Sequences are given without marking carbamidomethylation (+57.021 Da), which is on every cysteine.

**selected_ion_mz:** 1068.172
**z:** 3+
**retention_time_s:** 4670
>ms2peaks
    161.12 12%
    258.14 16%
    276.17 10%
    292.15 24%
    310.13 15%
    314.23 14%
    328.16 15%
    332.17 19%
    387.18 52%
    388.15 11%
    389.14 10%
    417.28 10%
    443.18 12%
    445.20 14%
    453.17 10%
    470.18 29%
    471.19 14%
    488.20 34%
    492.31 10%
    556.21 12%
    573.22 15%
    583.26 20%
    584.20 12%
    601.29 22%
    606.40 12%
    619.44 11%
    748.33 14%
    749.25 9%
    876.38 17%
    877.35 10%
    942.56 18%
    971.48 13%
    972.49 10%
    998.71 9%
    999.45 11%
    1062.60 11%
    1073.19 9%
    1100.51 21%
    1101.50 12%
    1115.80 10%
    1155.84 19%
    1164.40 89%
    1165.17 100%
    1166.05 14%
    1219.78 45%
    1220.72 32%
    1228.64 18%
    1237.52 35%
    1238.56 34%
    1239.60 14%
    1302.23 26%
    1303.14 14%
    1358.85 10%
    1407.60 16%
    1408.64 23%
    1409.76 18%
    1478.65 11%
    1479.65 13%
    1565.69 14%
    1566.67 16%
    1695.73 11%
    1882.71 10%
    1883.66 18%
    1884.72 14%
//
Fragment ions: no assignments
Candidate: unidentified
Precursor neutral mass: 3201.494 Da

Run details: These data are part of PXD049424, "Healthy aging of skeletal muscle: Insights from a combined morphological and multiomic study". Species: Homo sapiens. Sample conditions: material: skeletal muscle biopsy; clinical group: healthy (no neuromuscular disorder); extract: whole tissue protein lysate, tryptic digest. Digestion of the proteins employed trypsin. The instrument was Orbitrap Fusion Lumos, and the fragmentation method was HCD. Fragments were measured at unit resolution, so match them within 0.5 m/z.